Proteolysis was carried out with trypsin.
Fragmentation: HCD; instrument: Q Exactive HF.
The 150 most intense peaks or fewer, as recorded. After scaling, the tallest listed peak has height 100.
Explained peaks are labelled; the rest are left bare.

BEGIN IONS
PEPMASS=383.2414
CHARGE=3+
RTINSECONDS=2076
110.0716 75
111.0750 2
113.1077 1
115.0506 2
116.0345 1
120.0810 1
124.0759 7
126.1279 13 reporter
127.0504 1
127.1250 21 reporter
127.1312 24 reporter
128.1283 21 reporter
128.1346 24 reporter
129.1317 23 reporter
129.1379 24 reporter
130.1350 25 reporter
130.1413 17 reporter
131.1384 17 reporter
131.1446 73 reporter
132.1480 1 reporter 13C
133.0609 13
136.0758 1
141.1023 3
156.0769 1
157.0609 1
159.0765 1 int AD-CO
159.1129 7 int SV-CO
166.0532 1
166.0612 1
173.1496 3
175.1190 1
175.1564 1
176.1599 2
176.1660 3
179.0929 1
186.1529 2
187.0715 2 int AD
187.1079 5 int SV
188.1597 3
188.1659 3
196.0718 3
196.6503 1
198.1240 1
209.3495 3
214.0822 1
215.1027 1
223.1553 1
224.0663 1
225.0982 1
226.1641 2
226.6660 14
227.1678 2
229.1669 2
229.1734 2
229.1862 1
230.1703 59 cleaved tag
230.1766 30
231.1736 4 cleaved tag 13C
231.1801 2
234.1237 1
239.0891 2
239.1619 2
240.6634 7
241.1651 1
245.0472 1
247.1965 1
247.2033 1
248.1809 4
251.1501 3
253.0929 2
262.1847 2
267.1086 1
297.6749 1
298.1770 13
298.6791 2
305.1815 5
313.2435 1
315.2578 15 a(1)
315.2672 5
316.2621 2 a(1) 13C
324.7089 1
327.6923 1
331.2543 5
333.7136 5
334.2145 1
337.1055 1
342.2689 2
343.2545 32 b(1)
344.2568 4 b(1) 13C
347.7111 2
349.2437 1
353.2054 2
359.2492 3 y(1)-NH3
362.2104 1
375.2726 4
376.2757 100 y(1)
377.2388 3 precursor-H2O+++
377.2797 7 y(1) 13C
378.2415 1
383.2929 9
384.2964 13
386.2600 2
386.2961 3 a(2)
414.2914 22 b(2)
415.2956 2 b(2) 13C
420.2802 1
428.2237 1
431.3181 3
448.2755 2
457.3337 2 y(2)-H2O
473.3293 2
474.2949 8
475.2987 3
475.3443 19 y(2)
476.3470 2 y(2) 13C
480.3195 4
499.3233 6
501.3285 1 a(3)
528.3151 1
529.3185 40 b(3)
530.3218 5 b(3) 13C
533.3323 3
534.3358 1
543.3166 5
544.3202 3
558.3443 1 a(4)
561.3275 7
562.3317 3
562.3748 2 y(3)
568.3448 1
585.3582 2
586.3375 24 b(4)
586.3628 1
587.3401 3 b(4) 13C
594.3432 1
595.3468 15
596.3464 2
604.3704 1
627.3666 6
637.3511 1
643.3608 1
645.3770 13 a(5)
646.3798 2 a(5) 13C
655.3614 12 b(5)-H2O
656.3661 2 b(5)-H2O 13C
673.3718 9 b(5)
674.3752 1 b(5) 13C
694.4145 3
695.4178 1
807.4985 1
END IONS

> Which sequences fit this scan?
1. [+229.1629]-IADGSVK[+229.1629] 98%

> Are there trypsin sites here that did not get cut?
None were missed.